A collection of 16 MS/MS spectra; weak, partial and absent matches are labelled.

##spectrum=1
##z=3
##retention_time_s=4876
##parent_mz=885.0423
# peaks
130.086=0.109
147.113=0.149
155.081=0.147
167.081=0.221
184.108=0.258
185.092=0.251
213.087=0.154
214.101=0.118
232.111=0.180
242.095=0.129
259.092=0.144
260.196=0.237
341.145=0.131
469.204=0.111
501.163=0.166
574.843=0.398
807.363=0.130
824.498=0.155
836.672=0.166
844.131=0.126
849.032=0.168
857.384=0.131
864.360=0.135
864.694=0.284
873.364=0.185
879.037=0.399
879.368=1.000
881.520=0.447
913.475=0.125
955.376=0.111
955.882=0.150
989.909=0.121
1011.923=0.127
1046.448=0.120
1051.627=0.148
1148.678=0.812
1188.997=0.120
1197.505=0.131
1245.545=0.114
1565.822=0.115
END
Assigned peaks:
| m/z | ion |
|---|---|
| 147.113 | y1 +K |
| 807.363 | y13++ |
| 955.376 | y15++ +E(k)E |
| 1011.923 | y16++ +I |
| 1197.505 | y19++ +EEL |
| 130.086 | y1-NH3 |
| 1188.997 | y19-NH3++ |
| 242.095 | b2-H2O |
| 501.163 | b4-NH3 |
| 232.111 | a2 |
| 879.037 | parent-H2O+++ |
| 879.368 | parent-NH3+++ |
| 955.882 | y15++ iso1 |
Possible peptides:
- QMEELIEEPGLTC(cam)C(cam)IC(cam)REGYK plus a potassium ion in place of a proton (+37.956 Da), site not determined (0.40)
- something unlisted (0.60)
Observed mass: 2652.105 Da

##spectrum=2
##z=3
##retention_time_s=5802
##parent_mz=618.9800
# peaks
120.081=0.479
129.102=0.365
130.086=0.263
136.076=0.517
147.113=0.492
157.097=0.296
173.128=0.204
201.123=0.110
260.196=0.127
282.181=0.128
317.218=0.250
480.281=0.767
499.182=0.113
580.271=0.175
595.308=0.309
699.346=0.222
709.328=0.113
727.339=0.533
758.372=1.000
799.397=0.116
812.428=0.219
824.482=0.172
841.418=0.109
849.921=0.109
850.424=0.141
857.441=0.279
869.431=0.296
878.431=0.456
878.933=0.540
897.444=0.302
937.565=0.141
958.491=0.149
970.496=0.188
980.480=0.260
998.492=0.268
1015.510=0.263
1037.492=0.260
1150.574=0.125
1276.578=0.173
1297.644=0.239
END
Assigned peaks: none made
Possible peptides: not identified
Observed mass: 1853.918 Da

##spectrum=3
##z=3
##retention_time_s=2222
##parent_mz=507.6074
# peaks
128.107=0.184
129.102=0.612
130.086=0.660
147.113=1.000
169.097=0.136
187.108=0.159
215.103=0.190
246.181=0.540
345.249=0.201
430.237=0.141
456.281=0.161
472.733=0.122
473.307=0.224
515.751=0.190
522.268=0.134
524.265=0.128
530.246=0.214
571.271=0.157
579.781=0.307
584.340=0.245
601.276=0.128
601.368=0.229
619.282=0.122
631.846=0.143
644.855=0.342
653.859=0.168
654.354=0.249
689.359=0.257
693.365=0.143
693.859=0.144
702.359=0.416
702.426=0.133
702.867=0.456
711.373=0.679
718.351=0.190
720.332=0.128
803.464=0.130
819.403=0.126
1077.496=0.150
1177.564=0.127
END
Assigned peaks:
| m/z | ion |
|---|---|
| 147.113 | y1 +K |
| 246.181 | y2 +V |
| 345.249 | y3 +V |
| 473.307 | y4 +Q |
| 601.368 | y5 +Q |
| 803.464 | y7 +TT |
| 653.859 | y11++ |
| 711.373 | y12++ +D |
| 215.103 | b2 +VD |
| 718.351 | b6 |
| 819.403 | b7 +T |
| 129.102 | y1-H2O |
| 130.086 | y1-NH3 |
| 456.281 | y4-NH3 |
| 584.340 | y5-NH3 |
| 644.855 | y11-H2O++ |
| 515.751 | b9-H2O++ |
| 579.781 | b10-H2O++ |
| 187.108 | a2 |
Possible peptides:
- VDTRYT(-h2o)TTQQVVK (0.45)
- VDT(-h2o)RYTTTQQVVK (0.45)
- something unlisted (0.10)
The fragments leave the site open.
Observed mass: 1519.800 Da

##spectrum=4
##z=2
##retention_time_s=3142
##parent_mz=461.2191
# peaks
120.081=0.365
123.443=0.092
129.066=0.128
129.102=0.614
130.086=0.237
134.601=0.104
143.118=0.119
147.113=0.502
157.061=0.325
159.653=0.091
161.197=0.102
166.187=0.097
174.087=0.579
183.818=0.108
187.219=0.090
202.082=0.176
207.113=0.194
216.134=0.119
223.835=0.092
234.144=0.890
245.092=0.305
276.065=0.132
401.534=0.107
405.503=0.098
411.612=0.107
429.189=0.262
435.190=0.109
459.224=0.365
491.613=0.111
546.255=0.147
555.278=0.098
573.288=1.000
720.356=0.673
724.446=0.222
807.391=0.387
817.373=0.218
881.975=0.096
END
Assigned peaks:
| m/z | ion |
|---|---|
| 147.113 | y1 +K |
| 234.144 | y2 +S |
| 573.288 | y5 +D(-h2o)EL |
| 720.356 | y6 +F |
| 807.391 | y7 +S |
| 202.082 | b2 +NS |
| 129.102 | y1-H2O |
| 130.086 | y1-NH3 |
| 216.134 | y2-H2O |
| 555.278 | y5-H2O |
| 174.087 | a2 |
| 245.092 | internal-FD(-h2o) |
| 120.081 | imm. F |
Possible peptides:
- NSFD(-h2o)ELSK (0.50)
- NSFDE(-h2o)LSK (0.35)
- something unlisted (0.15)
The fragments leave the site open.
Observed mass: 920.424 Da

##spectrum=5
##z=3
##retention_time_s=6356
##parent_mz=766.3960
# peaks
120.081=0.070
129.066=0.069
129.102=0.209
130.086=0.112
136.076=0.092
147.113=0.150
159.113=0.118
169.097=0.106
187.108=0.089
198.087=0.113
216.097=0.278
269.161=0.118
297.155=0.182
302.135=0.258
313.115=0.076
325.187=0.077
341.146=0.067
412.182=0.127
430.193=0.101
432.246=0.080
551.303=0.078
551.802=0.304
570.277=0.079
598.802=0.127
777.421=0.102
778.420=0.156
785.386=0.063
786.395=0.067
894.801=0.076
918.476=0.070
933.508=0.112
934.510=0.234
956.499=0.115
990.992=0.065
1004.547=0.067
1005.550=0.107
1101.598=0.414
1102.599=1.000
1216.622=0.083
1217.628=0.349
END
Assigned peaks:
| m/z | ion |
|---|---|
| 147.113 | y1 +K |
| 159.113 | y3++ +AV |
| 432.246 | y4 +D |
| 777.421 | y7 +TMI |
| 933.508 | y9 +GV |
| 1004.547 | y10 +A |
| 1101.598 | y11 +P |
| 551.303 | y11++ |
| 598.802 | b11++ |
| 990.992 | b19++ |
| 129.102 | y1-H2O |
| 130.086 | y1-NH3 |
| 198.087 | internal-GAS-H2O |
| 216.097 | internal-GAS |
| 325.187 | internal-PAGV |
| 120.081 | imm. F |
Possible peptides:
- KLNLFIGASVDPAGVTMIDAVK + a calcium ion in place of two protons (+37.947 Da) (site open) (0.40)
- something unlisted (0.60)
Observed mass: 2296.166 Da

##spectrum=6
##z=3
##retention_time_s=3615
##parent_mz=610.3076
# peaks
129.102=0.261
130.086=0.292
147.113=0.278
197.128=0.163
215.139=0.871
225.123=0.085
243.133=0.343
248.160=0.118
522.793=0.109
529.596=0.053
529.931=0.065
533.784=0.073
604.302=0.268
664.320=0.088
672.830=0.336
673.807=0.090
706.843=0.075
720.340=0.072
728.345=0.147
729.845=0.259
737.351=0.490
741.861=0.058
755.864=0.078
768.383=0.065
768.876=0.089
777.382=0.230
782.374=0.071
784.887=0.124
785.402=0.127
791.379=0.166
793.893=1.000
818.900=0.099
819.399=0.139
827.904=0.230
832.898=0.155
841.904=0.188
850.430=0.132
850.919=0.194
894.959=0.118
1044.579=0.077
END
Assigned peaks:
| m/z | ion |
|---|---|
| 147.113 | y1 +K |
| 248.160 | y2 +T |
| 1044.579 | y9 |
| 522.793 | y9++ |
| 737.351 | y12++ +E(na)YD |
| 793.893 | y13++ +L |
| 529.596 | y13+++ |
| 850.430 | y14++ +L |
| 243.133 | b2 +EL |
| 720.340 | b11++ |
| 755.864 | b12++ +A |
| 791.379 | b13++ +A |
| 841.904 | b14++ +T |
| 129.102 | y1-H2O |
| 130.086 | y1-NH3 |
| 728.345 | y12-H2O++ |
| 784.887 | y13-H2O++ |
| 225.123 | b2-H2O |
| 782.374 | b13-H2O++ |
| 832.898 | b14-H2O++ |
| 215.139 | a2 |
| 604.302 | parent-H2O+++ |
| 529.931 | y13+++ iso1 |
Possible peptides:
- ELLEYDLQQREAATK and a sodium ion in place of a proton (+21.982 Da), position not fixed by the fragments (0.90)
Observed mass: 1827.901 Da

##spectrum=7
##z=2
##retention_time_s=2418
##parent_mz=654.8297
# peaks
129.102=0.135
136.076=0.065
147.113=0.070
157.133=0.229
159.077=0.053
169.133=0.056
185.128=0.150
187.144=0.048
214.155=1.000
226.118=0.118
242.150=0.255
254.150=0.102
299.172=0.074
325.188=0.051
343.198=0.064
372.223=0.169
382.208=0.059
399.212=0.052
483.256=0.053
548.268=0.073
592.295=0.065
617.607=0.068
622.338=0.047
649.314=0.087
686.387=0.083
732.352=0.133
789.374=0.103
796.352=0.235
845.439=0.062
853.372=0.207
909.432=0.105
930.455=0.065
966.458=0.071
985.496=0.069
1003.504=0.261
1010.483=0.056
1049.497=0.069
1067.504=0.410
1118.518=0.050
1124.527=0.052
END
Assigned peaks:
| m/z | ion |
|---|---|
| 147.113 | y1 +K |
| 548.268 | y4 +TNE(cam) |
| 649.314 | y5 +T |
| 796.352 | y6 +M(ox) |
| 853.372 | y7 +G |
| 966.458 | y8 +L |
| 1067.504 | y9 +T |
| 1124.527 | y10 +G |
| 185.128 | b2 +AL |
| 242.150 | b3 +G |
| 343.198 | b4 +T |
| 129.102 | y1-H2O |
| 732.352 | y6-CH4SO |
| 789.374 | y7-CH4SO |
| 1003.504 | y9-CH4SO |
| 1049.497 | y9-H2O |
| 325.188 | b4-H2O |
| 157.133 | a2 |
| 214.155 | a3 |
| 159.077 | internal-GT |
Possible peptides:
- ALGTLGM(ox)TTNE(cam)K (0.65)
- (cam)-ALGTLGM(ox)TTNEK (0.05)
- something unlisted (0.30)
The fragments leave the site open.
Observed mass: 1307.645 Da

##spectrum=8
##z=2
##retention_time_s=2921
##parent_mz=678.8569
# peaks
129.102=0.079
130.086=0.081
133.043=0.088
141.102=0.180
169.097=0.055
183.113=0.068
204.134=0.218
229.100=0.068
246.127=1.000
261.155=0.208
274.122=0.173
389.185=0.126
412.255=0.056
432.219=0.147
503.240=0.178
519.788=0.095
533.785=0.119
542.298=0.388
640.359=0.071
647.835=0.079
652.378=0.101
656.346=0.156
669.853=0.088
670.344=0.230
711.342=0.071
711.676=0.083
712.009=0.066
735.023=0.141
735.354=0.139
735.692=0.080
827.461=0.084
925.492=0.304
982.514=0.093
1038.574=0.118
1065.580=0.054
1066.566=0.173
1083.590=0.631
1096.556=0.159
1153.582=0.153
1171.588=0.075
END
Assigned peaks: none made
Possible peptides: no peptide assigned
Observed mass: 1355.699 Da

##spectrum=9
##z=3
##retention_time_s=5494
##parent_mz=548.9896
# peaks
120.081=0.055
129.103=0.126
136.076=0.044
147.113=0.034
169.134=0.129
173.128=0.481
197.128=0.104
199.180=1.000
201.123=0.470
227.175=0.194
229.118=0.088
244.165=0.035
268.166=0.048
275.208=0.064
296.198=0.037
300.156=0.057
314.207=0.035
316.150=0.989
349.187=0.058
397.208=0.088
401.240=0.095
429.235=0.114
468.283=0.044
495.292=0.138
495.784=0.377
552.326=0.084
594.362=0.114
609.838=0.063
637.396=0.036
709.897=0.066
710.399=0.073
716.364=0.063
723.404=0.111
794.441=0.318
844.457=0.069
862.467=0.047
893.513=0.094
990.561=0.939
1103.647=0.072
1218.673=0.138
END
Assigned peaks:
| m/z | ion |
|---|---|
| 147.113 | y1 +K |
| 495.292 | y3 +YK(cam) |
| 594.362 | y4 +V |
| 723.404 | y5 +E |
| 794.441 | y6 +A |
| 893.513 | y7 +V |
| 990.561 | y8 +P |
| 495.784 | y8++ |
| 1103.647 | y9 +L |
| 552.326 | y9++ |
| 1218.673 | y10 +D |
| 609.838 | y10++ |
| 709.897 | y12++ +SL |
| 227.175 | b2 +II |
| 314.207 | b3 +S |
| 129.103 | y1-H2O |
| 296.198 | b3-H2O |
| 637.396 | b6-H2O |
| 199.180 | a2 |
| 169.134 | internal-PV-CO |
| 173.128 | internal-IS-CO |
| 197.128 | internal-PV |
| 201.123 | internal-IS |
| 229.118 | internal-LD |
| 268.166 | internal-PVA |
| 300.156 | internal-VAE |
| 316.150 | internal-SLD |
| 349.187 | internal-YK(cam) |
| 397.208 | internal-PVAE |
| 429.235 | internal-ISLD |
| 136.076 | imm. Y |
| 710.399 | y12++ iso1 |
Possible peptides:
- IISLDLPVAEVYK(cam)K (0.50)
- something unlisted (0.50)
Observed mass: 1643.947 Da

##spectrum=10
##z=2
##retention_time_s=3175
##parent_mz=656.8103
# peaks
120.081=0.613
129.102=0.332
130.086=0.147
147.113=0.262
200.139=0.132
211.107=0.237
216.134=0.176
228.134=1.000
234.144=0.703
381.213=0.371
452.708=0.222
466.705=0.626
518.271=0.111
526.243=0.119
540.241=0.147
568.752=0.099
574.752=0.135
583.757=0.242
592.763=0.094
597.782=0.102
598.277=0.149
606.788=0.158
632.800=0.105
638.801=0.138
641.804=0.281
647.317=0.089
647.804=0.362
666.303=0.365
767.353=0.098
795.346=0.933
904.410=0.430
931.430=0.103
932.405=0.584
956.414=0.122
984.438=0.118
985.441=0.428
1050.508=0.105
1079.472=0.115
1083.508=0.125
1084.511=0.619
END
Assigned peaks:
| m/z | ion |
|---|---|
| 147.113 | y1 +K |
| 234.144 | y2 +S |
| 381.213 | y3 +F |
| 518.271 | y4 +H |
| 647.317 | y5 +E |
| 228.134 | b2 +VQ |
| 666.303 | b6 |
| 795.346 | b7 +E |
| 932.405 | b8 +H |
| 466.705 | b8++ |
| 1079.472 | b9 +F |
| 540.241 | b9++ |
| 583.757 | b10++ +S |
| 129.102 | y1-H2O |
| 130.086 | y1-NH3 |
| 216.134 | y2-H2O |
| 211.107 | b2-NH3 |
| 574.752 | b10-H2O++ |
| 200.139 | a2 |
| 767.353 | a7 |
| 904.410 | a8 |
| 647.804 | parent-H2O++ |
| 120.081 | imm. F |
Possible peptides:
- VQVSLDEHFSK + an aluminium ion in place of three protons (+23.958 Da) (site open) (0.90)
Observed mass: 1311.606 Da

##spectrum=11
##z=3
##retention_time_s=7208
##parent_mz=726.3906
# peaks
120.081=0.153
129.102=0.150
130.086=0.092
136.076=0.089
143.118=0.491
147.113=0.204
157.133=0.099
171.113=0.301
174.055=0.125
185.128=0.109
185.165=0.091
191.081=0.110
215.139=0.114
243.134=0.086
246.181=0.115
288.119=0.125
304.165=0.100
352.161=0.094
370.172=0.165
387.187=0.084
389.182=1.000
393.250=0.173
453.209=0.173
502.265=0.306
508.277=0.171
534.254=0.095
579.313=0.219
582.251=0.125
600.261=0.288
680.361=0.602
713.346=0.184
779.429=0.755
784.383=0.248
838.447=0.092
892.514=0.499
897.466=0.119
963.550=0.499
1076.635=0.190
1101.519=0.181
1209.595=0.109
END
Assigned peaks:
| m/z | ion |
|---|---|
| 147.113 | y1 +K |
| 246.181 | y2 +V |
| 393.250 | y3 +F |
| 508.277 | y4 +D |
| 579.313 | y5 +A |
| 680.361 | y6 +T |
| 779.429 | y7 +V |
| 892.514 | y8 +I |
| 963.550 | y9 +A |
| 1076.635 | y10 +L |
| 838.447 | y16++ |
| 171.113 | b2 +AV |
| 389.182 | b3 +W(diox) |
| 502.265 | b4 +L |
| 1101.519 | b10 |
| 129.102 | y1-H2O |
| 130.086 | y1-NH3 |
| 143.118 | a2 |
| 157.133 | internal-LA-CO |
| 185.128 | internal-LA |
| 215.139 | internal-EL-CO |
| 243.134 | internal-EL |
| 288.119 | internal-TAD |
| 370.172 | internal-PGSQ |
| 387.187 | internal-VTAD |
| 600.261 | internal-PGSQTE |
| 120.081 | imm. F |
Possible peptides:
- AVW(diox)LPGSQTELAIVTADFVK (0.90)
Monoisotopic mass: 2176.1416 Da
Share of listed intensity explained: 81%
Observed mass: 2176.150 Da
Residues the ladder does not order: A1-V2, P5-E10

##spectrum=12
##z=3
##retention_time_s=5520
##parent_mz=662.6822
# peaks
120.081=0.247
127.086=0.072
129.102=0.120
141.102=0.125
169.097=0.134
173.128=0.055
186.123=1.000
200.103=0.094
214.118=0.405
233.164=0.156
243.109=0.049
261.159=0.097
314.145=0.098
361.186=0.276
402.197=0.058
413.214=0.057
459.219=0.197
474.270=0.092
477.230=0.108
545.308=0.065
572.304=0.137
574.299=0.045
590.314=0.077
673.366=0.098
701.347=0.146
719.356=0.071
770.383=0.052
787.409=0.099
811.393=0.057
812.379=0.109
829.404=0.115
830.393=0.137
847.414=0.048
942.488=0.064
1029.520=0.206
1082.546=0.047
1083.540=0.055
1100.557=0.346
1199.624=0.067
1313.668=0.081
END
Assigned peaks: none made
Possible peptides: not identified
Observed mass: 1985.025 Da

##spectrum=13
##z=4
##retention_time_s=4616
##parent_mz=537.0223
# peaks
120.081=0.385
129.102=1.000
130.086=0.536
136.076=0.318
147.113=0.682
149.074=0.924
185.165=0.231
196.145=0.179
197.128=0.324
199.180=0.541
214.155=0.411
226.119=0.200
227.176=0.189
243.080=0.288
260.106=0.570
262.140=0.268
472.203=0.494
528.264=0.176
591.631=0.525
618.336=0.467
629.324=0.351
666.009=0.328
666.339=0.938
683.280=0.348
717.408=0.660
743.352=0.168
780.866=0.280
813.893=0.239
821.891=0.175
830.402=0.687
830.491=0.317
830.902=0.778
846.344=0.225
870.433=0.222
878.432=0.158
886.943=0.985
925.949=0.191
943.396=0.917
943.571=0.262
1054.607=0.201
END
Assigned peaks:
| m/z | ion |
|---|---|
| 147.113 | y1 +K |
| 262.140 | y2 +D |
| 683.280 | y5 +C(cam)NF |
| 846.344 | y6 +Y |
| 943.396 | y7 +P |
| 472.203 | y7++ |
| 780.866 | y11++ |
| 830.402 | y12++ +V |
| 886.943 | y13++ +L |
| 591.631 | y13+++ |
| 629.324 | y14+++ +I |
| 260.106 | b2 +MQ |
| 129.102 | y1-H2O |
| 130.086 | y1-NH3 |
| 821.891 | y12-NH3++ |
| 878.432 | y13-NH3++ |
| 243.080 | b2-NH3 |
| 199.180 | internal-IL-CO |
| 227.176 | internal-IL |
| 618.336 | internal-E(cam)RFK |
| 120.081 | imm. F |
| 136.076 | imm. Y |
| 830.902 | y12++ iso1 |
Possible peptides:
- MQILVE(cam)RFKPYC(cam)NFDK (0.35)
- MQILVERFK(cam)PYC(cam)NFDK (0.35)
- something unlisted (0.30)
The fragments leave the site open.
Observed mass: 2144.060 Da

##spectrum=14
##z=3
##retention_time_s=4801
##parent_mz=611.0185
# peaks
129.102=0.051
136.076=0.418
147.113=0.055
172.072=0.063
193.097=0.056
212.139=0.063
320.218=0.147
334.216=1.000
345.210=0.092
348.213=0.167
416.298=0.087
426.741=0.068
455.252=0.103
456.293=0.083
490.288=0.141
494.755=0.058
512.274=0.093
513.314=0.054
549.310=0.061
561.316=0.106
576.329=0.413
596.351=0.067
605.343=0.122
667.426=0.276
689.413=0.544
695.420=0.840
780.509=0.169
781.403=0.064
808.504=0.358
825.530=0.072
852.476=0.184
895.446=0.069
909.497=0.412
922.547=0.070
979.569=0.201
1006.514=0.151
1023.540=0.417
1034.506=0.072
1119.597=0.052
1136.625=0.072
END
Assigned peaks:
| m/z | ion |
|---|---|
| 147.113 | y1 +K |
| 416.298 | y3 +LR |
| 576.329 | y4 +C(cam) |
| 689.413 | y5 +L |
| 345.210 | y5++ |
| 852.476 | y6 +Y |
| 426.741 | y6++ |
| 909.497 | y7 +G |
| 455.252 | y7++ |
| 1023.540 | y8 +N |
| 512.274 | y8++ |
| 1136.625 | y9 +L |
| 456.293 | b4 |
| 513.314 | b5 +G |
| 596.351 | b6 +T(-h2o) |
| 695.420 | b7 +V |
| 348.213 | b7++ |
| 808.504 | b8 +L |
| 922.547 | b9 +N |
| 979.569 | b10 +G |
| 490.288 | b10++ |
| 129.102 | y1-H2O |
| 1006.514 | y8-NH3 |
| 1119.597 | y9-NH3 |
| 667.426 | a7 |
| 780.509 | a8 |
| 605.343 | parent-NH3+++ |
| 172.072 | internal-NG |
| 136.076 | imm. Y |
Possible peptides:
- SRLVGT(-h2o)VLNGYLC(cam)LRK (0.90)
Monoisotopic mass: 1830.0298 Da
Share of listed intensity explained: 77%
Observed mass: 1830.034 Da
Residues the ladder does not order: S1-V4, L14-R15

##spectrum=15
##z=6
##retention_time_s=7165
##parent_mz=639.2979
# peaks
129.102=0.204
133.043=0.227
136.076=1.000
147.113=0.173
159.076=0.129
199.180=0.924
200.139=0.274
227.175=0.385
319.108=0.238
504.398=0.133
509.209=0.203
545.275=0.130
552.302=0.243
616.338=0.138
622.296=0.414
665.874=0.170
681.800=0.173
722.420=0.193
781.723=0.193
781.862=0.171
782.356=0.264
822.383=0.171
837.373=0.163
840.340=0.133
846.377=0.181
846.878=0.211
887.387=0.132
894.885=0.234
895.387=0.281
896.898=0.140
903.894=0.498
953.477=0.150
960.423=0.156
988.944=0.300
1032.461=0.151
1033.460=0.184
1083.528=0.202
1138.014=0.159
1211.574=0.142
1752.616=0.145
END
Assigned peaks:
| m/z | ion |
|---|---|
| 147.113 | y1 +K |
| 552.302 | y4 +YLE |
| 953.477 | y7 +C(cam)LQ |
| 681.800 | y10++ +LE(ca)E |
| 781.862 | y12++ +SI |
| 846.377 | y13++ +E |
| 903.894 | y14++ +D |
| 988.944 | y16++ +GL |
| 1032.461 | y17++ +S |
| 1138.014 | y19++ +PN |
| 227.175 | b2 +LI |
| 545.275 | b5 +TGC(cam) |
| 822.383 | b7 +YN |
| 129.102 | y1-H2O |
| 837.373 | y13-H2O++ |
| 894.885 | y14-H2O++ |
| 895.387 | y14-NH3++ |
| 199.180 | a2 |
| 159.076 | internal-TG |
| 319.108 | internal-TGC(cam) |
| 133.043 | imm. C(cam) |
| 136.076 | imm. Y |
| 846.878 | y13++ iso1 |
Possible peptides:
- LITGC(cam)YNILANHADPNSGLDESILEEC(cam)LQYLEK with a calcium ion in place of two protons (+37.947 Da) (unlocalised) (0.40)
- something unlisted (0.60)
Observed mass: 3829.744 Da

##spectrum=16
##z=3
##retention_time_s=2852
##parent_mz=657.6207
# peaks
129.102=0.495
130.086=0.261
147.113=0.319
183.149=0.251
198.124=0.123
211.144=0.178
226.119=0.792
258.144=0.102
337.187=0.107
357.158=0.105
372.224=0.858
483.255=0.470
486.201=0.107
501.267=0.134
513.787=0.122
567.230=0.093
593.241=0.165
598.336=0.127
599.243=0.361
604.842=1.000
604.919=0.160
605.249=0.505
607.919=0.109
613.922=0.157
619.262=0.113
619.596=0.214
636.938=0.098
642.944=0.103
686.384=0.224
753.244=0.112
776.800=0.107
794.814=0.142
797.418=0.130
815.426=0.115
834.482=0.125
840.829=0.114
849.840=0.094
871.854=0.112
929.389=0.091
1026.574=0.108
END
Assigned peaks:
| m/z | ion |
|---|---|
| 147.113 | y1 +K |
| 372.224 | y3 +PQ |
| 501.267 | y4 +E |
| 686.384 | y6 +GK |
| 815.426 | y7 +E |
| 929.389 | y16++ |
| 211.144 | b2 +LP |
| 129.102 | y1-H2O |
| 130.086 | y1-NH3 |
| 258.144 | y2-NH3 |
| 483.255 | y4-H2O |
| 797.418 | y7-H2O |
| 871.854 | y15-H2O++ |
| 183.149 | a2 |
| 357.158 | internal-PQM |
| 486.201 | internal-PQME |
Possible peptides:
- LPQMETEGMDEGKEPQK with an aluminium ion in place of three protons (+23.958 Da) (unlocalised) (0.40)
- something unlisted (0.60)
Observed mass: 1969.840 Da

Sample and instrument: Protein digestion was performed with trypsin. Instrument used: Orbitrap Exploris 480. Fragmentation used: HCD.